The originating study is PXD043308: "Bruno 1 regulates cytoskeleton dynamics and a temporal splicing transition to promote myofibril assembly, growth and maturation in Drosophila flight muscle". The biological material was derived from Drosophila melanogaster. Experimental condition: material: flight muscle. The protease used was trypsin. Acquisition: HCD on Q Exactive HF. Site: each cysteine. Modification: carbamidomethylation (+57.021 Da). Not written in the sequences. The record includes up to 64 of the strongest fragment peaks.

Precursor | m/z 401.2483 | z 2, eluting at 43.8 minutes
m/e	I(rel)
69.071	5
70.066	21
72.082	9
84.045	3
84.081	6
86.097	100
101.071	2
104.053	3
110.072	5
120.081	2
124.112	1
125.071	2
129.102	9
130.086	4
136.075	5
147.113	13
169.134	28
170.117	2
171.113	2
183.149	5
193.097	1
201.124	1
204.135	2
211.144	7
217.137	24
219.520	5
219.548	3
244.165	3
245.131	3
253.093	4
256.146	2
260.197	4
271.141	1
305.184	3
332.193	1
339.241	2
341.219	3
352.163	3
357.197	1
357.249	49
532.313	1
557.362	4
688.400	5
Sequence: IMTVPLK
Certainty: near certain, 98%
Alternative assignments: nothing close
Mods: none; Precursor mass error: -1.2 ppm; Explained intensity: 74%; Protein: LD08826p (Dmel\CG12935, Q7JW07); Position in protein: 175-181; Species: Drosophila melanogaster; Measured neutral mass: 800.482 Da; Residues whose order the peaks leave open: T3-V4
Identified fragments:
  70.066 imm. P
  72.082 imm. V
  84.081 imm. K-17
  86.097 imm. L/I
  104.053 imm. M
  129.102 y(1)-18
  130.086 y(1)-17
  147.113 y(1)
  183.149 int PL-28
  201.124 int TV
  211.144 int PL
  217.137 a(2)
  245.131 b(2)
  260.197 y(2)
  339.241 y(3)-18
  357.249 y(3)
  557.362 y(5)
  688.400 y(6)